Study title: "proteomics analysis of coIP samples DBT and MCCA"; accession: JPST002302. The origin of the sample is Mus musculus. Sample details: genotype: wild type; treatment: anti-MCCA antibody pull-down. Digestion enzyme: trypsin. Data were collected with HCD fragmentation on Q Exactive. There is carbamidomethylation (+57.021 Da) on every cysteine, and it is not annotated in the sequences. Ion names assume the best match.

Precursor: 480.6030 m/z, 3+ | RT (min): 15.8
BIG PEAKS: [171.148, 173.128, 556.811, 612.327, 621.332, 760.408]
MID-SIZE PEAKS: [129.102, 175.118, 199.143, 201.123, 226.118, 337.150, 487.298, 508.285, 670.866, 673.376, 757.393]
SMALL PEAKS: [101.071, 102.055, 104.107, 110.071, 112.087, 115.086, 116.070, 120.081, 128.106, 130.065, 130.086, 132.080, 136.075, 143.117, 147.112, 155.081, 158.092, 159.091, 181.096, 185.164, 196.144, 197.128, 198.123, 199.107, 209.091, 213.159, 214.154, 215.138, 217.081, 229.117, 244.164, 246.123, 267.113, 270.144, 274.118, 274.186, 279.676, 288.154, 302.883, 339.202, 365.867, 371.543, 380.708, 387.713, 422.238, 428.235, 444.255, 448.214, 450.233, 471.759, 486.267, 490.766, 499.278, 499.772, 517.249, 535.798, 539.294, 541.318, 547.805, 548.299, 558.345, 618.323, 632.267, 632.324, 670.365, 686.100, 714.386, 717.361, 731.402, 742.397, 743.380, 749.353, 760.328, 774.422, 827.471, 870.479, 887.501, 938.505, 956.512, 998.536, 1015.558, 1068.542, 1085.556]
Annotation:
| m/z | ion |
|---|---|
| 175.118 | y1 +R |
| 558.345 | y4 +LNR |
| 279.676 | y4^2 |
| 774.422 | y6 +SE |
| 387.713 | y6^2 |
| 887.501 | y7 +I |
| 444.255 | y7^2 |
| 1015.558 | y8 +Q |
| 508.285 | y8^2 |
| 556.811 | y9^2 +P |
| 371.543 | y9^3 |
| 621.332 | y10^2 +E |
| 670.866 | y11^2 +V |
| 199.143 | b2 +VV |
| 158.092 | y1-NH3 |
| 428.235 | y3-NH3 |
| 541.318 | y4-NH3 |
| 670.365 | y5-NH3 |
| 757.393 | y6-NH3 |
| 870.479 | y7-NH3 |
| 998.536 | y8-NH3 |
| 499.278 | y8-H2O^2 |
| 499.772 | y8-NH3^2 |
| 547.805 | y9-H2O^2 |
| 548.299 | y9-NH3^2 |
| 612.327 | y10-H2O^2 |
| 171.148 | a2 |
| 173.128 | internal IS-CO |
| 198.123 | internal PQ-CO |
| 201.123 | internal IS |
| 217.081 | internal SE |
| 226.118 | internal PQ |
| 229.117 | internal VE |
| 339.202 | internal PQI |
| 101.071 | immonium Q |
| 102.055 | immonium E |
| 112.087 | immonium R-NH3 |
Interpretation: VVEPQISELNRR
Chance of being right: 99%
Modifications: none | Molecular formula: C61H106N20O20 | Theoretical neutral mass: 1438.7892 Da | Error: -1.4 ppm | Bond coverage: 8 of 11 | Source protein: Dystrophin (Dmd, P11531) | Organism: Mus musculus | Order not fixed by the main ion series: S7-E8, L9-R11